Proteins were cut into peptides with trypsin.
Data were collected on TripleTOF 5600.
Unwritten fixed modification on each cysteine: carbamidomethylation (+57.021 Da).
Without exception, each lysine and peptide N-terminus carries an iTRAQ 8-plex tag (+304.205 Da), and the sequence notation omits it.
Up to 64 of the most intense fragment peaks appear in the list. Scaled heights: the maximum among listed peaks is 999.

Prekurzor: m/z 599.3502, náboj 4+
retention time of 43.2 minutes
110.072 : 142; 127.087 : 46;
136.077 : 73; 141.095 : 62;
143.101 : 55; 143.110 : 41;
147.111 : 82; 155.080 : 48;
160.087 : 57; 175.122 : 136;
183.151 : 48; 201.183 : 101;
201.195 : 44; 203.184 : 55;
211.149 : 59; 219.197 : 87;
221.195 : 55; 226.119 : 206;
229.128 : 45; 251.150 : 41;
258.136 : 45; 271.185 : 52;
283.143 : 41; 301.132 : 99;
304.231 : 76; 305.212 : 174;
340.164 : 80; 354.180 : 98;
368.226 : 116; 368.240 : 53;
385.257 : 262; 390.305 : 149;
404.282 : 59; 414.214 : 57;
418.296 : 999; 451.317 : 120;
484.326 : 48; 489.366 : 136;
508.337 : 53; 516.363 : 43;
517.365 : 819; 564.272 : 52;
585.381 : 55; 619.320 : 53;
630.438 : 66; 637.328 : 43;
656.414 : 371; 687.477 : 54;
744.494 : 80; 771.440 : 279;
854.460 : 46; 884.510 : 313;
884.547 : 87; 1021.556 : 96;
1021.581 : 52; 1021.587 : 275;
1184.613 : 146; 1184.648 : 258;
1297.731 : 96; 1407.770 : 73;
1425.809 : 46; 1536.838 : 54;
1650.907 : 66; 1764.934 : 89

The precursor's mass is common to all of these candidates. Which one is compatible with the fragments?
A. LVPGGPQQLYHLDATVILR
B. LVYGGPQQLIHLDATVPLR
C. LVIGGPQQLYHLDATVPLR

C: LVIGGPQQLYHLDATVPLR. The number of matched b and y ions is 3 for A, 10 for B and 19 for C.

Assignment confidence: confident, 99%
Fragment matches:
ion	m/z
imm. H	110.072
imm. Y	136.077
y1	175.122
int PQ	226.119
int HL	251.150
int GPQ	283.143
int YH	301.132
cleaved tag	305.212
int GGPQ	340.164
int PQQ	354.180
y3-NH3	368.226
y3	385.257
a1	390.305
int LYH	414.214
b1	418.296
y4	484.326
a2	489.366
b2	517.365
y5	585.381
b3	630.438
y6	656.414
b4	687.477
b5	744.494
y7	771.440
y15++	854.460
y8	884.510
y9	1021.581
y10	1184.648
y11	1297.731
y12-H2O	1407.770
y12	1425.809
y13-NH3	1536.838
y14	1650.907
y16	1764.934